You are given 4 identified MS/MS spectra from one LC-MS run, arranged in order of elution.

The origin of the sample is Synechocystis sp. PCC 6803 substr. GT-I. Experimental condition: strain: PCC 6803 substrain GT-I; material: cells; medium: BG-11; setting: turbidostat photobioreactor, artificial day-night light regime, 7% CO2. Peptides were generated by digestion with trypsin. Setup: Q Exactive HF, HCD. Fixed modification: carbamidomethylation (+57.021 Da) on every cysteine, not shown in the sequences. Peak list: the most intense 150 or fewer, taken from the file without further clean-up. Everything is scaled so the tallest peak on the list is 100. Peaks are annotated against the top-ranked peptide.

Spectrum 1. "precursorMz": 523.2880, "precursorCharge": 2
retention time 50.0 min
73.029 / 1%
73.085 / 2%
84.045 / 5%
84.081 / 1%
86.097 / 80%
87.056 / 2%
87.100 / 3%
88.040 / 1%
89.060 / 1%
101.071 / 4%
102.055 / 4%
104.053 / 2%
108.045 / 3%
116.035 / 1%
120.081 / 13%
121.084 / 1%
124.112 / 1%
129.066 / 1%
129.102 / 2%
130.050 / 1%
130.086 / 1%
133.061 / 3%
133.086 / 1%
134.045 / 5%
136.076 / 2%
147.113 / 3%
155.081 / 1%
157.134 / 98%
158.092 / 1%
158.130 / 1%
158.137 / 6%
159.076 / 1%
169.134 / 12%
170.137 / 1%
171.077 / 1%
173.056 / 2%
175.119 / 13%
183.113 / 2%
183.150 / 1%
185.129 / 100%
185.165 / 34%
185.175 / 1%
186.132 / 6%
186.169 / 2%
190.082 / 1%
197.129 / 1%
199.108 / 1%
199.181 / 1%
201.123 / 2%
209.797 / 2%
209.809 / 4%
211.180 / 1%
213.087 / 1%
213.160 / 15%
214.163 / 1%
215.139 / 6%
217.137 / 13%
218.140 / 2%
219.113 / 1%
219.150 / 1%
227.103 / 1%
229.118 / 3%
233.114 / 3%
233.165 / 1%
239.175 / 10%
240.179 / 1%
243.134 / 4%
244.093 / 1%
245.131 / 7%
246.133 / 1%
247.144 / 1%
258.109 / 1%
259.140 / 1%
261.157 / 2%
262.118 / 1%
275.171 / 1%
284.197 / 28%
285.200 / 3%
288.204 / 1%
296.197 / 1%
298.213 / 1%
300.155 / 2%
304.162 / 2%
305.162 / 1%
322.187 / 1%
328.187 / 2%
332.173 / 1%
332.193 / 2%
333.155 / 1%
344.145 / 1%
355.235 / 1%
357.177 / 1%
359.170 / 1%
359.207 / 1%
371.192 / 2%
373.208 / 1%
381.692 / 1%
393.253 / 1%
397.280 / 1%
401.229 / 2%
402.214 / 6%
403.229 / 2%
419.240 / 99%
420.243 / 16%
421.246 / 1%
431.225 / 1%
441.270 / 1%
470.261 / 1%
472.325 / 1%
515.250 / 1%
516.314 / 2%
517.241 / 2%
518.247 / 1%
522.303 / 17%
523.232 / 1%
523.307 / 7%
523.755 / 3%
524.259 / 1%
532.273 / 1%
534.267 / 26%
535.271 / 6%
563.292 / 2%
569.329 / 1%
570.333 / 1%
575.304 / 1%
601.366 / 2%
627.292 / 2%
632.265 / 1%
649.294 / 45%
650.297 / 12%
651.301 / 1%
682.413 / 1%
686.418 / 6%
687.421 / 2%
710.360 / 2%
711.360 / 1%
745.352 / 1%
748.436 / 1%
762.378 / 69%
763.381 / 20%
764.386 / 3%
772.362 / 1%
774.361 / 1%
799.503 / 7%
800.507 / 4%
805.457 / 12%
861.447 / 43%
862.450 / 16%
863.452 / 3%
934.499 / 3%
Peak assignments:
- 185.13: b2
- 419.24: y3
- 157.13: a2
- 86.10: imm L/I
- 762.38: y6
- 649.29: y5
- 861.45: y7
- 185.17: LV-CO internal
- 284.20: b3
- 534.27: y4
- 763.38: y6 isotope
- 420.24: y3 isotope
- 862.45: y7 isotope
- 213.16: LV internal
- 175.12: y1
- 120.08: imm F
- 650.30: y5 isotope
- 186.13: b2 isotope
- 402.21: y3-NH3
- 158.14: a2 isotope
- 535.27: y4 isotope
- 229.12: LD internal
- 87.10: imm L/I isotope
- 285.20: b3 isotope
- 764.39: y6 2nd isotope
- 863.45: y7 2nd isotope
- 186.17: LV-CO internal isotope
- 517.24: y4-NH3
- 328.19: VLD internal
- 401.23: y3-H2O
- 201.12: LD-CO internal
- 421.25: y3 2nd isotope
- 88.04: imm D
- 214.16: LV internal isotope
- 344.15: LDD internal
- 213.09: DP internal
- 381.69: y6++
- 322.19: y2
- 745.35: y6-NH3
- 158.09: y1-NH3
- 632.27: y5-NH3
- 431.23: y7++
- 441.27: LVLD internal
- 397.28: b4
- 518.25: y4-NH3 isotope
- 121.08: imm F isotope
- 651.30: y5 2nd isotope
Sequence: ALVLDDPFR
Chance of being right: 99%
Runners-up: n/a
Molecular formula: C48H76N12O14
Likely also present: LMLGLLAGQK, charge 2, m/z 522.32; its peaks: y1 147.11, b2 245.13, y2 275.17, y3 332.19, y4 403.23, y5 516.31, y7 686.42, y8 799.50

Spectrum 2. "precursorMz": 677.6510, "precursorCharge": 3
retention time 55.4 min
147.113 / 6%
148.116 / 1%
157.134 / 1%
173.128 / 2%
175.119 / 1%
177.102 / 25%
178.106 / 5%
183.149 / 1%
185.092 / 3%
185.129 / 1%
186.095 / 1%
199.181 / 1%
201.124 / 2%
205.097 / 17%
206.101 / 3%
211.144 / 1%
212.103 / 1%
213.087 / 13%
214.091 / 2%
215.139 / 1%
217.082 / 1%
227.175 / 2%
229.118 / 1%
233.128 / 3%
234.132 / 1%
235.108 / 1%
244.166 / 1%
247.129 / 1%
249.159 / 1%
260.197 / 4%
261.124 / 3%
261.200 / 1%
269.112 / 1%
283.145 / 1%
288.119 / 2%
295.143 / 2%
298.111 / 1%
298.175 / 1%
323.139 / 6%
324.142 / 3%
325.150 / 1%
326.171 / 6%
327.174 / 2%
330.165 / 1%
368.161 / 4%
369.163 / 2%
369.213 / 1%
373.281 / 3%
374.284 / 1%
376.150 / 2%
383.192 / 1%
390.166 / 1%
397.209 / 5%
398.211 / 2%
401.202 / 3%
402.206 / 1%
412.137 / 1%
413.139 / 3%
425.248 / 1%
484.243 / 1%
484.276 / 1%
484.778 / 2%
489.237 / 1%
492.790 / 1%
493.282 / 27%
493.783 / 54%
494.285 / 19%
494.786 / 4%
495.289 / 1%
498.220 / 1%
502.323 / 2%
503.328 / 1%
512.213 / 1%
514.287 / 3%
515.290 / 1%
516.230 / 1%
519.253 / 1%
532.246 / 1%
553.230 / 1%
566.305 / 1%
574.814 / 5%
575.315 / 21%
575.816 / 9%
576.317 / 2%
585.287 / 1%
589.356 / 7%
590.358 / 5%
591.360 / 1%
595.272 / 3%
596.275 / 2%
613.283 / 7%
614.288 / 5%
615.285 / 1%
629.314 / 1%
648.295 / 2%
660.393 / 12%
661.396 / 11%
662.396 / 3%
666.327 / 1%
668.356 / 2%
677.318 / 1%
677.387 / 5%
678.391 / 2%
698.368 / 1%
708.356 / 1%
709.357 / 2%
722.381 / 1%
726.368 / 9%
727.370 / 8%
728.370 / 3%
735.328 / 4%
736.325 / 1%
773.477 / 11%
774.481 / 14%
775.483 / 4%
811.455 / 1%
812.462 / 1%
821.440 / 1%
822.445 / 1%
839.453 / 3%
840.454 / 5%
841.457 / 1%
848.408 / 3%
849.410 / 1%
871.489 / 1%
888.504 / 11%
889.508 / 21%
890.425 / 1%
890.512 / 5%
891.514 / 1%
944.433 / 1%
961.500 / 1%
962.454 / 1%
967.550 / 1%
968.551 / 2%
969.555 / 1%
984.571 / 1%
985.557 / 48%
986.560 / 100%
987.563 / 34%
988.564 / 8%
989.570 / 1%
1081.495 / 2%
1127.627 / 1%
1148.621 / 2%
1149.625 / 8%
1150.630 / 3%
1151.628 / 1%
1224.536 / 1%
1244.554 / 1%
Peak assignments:
- 213.09: b2-H2O
- 735.33: y6
- 848.41: y7
- 214.09: b2-H2O isotope
- 288.12: b3
- 648.30: y5
- 849.41: y7 isotope
- 519.25: y4
- 736.33: y6 isotope
- 961.50: y8
- 175.12: y1
Sequence: ETGMVPYEYLLSESQER
Chance of being right: 90%
Runners-up: n/a
Molecular formula: C88H135N21O32S

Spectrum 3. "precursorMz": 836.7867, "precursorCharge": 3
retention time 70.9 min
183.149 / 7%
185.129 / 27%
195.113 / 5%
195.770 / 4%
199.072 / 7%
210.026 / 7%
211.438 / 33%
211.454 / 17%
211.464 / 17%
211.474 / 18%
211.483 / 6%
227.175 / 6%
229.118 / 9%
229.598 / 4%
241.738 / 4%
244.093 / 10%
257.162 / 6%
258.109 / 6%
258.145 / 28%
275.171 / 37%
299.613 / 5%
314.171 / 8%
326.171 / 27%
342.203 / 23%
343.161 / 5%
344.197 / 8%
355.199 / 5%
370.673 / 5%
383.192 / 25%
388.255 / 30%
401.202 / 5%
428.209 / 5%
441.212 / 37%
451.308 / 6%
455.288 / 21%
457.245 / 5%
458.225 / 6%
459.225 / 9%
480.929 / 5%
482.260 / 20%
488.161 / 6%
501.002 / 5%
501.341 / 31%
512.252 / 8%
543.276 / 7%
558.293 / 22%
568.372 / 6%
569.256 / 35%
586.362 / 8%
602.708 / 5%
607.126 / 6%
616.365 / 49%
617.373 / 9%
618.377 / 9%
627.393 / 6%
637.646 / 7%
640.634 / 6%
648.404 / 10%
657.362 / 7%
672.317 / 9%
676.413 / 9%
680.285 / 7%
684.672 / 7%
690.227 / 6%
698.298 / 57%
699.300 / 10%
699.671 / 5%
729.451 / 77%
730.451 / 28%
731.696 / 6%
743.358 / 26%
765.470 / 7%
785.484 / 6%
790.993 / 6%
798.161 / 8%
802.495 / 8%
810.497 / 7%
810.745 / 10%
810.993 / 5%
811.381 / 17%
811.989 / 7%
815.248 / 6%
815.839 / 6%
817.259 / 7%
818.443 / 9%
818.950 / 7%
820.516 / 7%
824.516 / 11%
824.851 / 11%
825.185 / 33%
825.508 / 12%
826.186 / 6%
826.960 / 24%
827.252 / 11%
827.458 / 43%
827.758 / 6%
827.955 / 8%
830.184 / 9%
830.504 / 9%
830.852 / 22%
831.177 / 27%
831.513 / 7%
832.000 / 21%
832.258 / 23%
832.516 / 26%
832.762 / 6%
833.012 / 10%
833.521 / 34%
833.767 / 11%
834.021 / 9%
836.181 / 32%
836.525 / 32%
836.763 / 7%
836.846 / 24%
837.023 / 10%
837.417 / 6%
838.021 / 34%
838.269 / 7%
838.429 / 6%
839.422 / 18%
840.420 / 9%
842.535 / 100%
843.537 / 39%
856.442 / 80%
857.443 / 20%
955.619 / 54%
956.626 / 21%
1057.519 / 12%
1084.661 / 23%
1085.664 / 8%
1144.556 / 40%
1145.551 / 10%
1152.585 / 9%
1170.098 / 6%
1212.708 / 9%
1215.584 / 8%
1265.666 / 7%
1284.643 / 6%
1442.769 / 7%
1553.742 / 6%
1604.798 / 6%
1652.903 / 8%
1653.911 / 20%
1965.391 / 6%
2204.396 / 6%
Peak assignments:
- 842.54: y7
- 856.44: b8
- 729.45: y6
- 698.30: PLDDQE internal
- 955.62: y8
- 616.37: y5
- 827.46: y14++ isotope
- 843.54: y7 isotope
- 275.17: y2
- 569.26: PLDDQ internal
- 501.34: y4
- 388.26: y3
- 258.15: y2-NH3
- 730.45: y6 isotope
- 326.17: PLD internal
- 185.13: b2
- 743.36: b7
- 383.19: b4-H2O
- 826.96: y14++
- 1084.66: y9
- 342.20: LLD internal
- 956.63: y8 isotope
- 455.29: ILLD internal
- 857.44: b8 isotope
- 482.26: b5-H2O
- 839.42: b8-NH3
- 825.51: y7-NH3
- 244.09: EN internal
- 699.30: PLDDQE internal isotope
- 617.37: y5 isotope
- 229.12: VE internal
- 840.42: b8-NH3 isotope
- 818.44: y14-NH3++
- 827.96: y14++ 2nd isotope
- 1652.90: y14
- 314.17: b3
- 1085.66: y9 isotope
- 1442.77: y12
- 818.95: y14-NH3++ isotope
- 227.18: IL internal
- 257.16: y2-H2O
- 258.11: QE internal
- 488.16: DDQE internal
- 1553.74: b14
- 401.20: b4
- 343.16: VEN internal
Sequence: AIESVENLPLDDQEILLDIIQK
Chance of being right: 99%
Runners-up: n/a
Molecular formula: C111H186N26O39

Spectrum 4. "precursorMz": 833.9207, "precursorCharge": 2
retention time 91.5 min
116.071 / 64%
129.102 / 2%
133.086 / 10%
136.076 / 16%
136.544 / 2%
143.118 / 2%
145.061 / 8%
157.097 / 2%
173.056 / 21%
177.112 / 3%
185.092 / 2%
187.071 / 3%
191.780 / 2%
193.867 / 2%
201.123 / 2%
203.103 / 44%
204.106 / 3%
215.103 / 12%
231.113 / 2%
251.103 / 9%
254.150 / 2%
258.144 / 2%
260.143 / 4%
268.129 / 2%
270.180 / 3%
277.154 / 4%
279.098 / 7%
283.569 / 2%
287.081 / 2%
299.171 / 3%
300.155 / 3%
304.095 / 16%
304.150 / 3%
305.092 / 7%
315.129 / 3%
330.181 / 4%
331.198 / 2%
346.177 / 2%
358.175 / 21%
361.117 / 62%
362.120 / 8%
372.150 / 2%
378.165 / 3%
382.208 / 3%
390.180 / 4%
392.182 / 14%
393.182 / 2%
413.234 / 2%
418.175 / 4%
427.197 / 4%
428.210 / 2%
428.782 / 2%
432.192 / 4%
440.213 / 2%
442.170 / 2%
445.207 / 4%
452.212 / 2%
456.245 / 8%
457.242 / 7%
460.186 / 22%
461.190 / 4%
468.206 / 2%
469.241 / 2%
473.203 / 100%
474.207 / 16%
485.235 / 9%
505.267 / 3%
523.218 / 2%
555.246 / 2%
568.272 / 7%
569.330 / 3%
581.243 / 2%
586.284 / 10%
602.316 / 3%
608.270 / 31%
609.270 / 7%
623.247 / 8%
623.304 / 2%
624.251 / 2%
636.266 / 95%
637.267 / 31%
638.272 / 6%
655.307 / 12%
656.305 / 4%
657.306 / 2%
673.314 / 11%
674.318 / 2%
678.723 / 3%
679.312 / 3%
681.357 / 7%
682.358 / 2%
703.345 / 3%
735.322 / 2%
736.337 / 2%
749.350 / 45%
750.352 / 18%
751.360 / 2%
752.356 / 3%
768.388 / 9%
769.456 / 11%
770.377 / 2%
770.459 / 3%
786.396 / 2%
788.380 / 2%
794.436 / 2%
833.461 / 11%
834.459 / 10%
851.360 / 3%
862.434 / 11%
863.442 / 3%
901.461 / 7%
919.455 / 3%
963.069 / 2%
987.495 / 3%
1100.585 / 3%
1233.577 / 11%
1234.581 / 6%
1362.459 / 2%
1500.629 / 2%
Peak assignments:
- 473.20: b4-NH3
- 636.27: b5-NH3
- 116.07: y1
- 749.35: b6-NH3
- 203.10: y2
- 637.27: b5-NH3 isotope
- 358.18: b3-NH3
- 750.35: b6-NH3 isotope
- 136.08: imm Y
- 474.21: b4-NH3 isotope
- 392.18: DYL internal
- 215.10: VD internal
- 862.43: b7-NH3
- 1233.58: b11-NH3
- 251.10: DY-CO internal
- 456.25: y5-H2O
- 901.46: y9
- 279.10: DY internal
- 1234.58: b11-NH3 isotope
- 638.27: b5-NH3 2nd isotope
- 277.15: YL internal
- 863.44: b7-NH3 isotope
- 505.27: DYLI internal
- 378.17: VDY internal
- 315.13: GEQ internal
- 300.16: IGE internal
- 299.17: QGL internal
- 304.15: y3
- 919.46: b8-NH3
- 187.07: GE internal
- 204.11: y2 isotope
- 602.32: y6
- 788.38: y8
- 372.15: GEQG internal
- 185.09: y2-H2O
- 751.36: b6-NH3 2nd isotope
- 393.18: DYL internal isotope
Sequence: QFVDYLIGEQGLTSP
Chance of being right: 90%
Runners-up: n/a
Molecular formula: C76H115N17O25